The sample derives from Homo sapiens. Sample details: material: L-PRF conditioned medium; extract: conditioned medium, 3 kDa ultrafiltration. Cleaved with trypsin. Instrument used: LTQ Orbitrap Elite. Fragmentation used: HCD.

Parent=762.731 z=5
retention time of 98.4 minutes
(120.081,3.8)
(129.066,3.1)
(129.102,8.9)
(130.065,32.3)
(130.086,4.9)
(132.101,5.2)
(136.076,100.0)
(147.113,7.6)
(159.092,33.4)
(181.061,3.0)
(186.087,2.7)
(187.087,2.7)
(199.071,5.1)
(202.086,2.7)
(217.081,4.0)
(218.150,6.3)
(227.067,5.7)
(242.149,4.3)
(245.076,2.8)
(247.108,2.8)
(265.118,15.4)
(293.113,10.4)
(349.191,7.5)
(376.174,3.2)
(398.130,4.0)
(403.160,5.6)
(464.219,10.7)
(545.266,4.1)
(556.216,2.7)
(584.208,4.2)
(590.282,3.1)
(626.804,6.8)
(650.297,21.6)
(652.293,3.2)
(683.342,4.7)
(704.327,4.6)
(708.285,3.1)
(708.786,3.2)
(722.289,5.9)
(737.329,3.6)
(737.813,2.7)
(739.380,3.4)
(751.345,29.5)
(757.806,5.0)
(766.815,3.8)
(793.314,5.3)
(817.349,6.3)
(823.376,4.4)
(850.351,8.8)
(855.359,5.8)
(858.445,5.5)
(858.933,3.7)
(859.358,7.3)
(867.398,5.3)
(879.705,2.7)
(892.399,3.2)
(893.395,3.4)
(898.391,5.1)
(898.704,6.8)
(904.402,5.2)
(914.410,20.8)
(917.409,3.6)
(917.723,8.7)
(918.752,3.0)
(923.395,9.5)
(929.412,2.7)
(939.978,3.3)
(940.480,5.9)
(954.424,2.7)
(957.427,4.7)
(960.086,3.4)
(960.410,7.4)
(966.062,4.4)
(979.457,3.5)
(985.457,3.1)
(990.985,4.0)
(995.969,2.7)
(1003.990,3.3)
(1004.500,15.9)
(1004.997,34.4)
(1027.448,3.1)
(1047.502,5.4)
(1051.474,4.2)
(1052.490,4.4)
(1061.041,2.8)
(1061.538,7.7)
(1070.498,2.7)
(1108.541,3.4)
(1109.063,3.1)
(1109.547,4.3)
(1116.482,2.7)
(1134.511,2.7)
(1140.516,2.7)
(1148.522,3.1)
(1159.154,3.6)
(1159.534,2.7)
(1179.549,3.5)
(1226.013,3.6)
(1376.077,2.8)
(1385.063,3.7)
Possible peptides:
#1 EDGGGWWYNRCHAANPNGRYYWGGQYTWDMAK: 0.90
Modified residues: none | Calculated mass: 3808.6113 Da | Share of listed intensity explained: 50% | Backbone bonds with an ion: 11 of 31 | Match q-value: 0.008 | Taxon: Homo sapiens | Neutral mass: 3808.619 Da | Residues the ladder does not order: E1-D2, G3-A13, A14-N15, P16-G24
Assigned peaks: 129.102 = y1-18 | 130.086 = y1-17 | 136.076 = imm. Y | 147.113 = y1 | 159.092 = imm. W | 186.087 = AN internal | 217.081 = a2 | 218.150 = y2 | 227.067 = b2-18 | 245.076 = b2 | 247.108 = YT-18 internal | 265.118 = YT internal | 349.191 = y3 | 376.174 = y6(2+) | 398.130 = b5-18 | 403.160 = TWD internal | 464.219 = y4 | 584.208 = b6-18 | 650.297 = y5 | 722.289 = b12-18(2+) | 751.345 = y6 | 757.806 = b13-18(2+) | 766.815 = b13(2+) | 793.314 = b14-18(2+) | 850.351 = b15-18(2+) | 859.358 = b15(2+) | 914.410 = y7 | 923.395 = b24(3+) | 966.062 = b25(3+) | 1226.013 = b21-17(2+) | 1376.077 = b24-17(2+)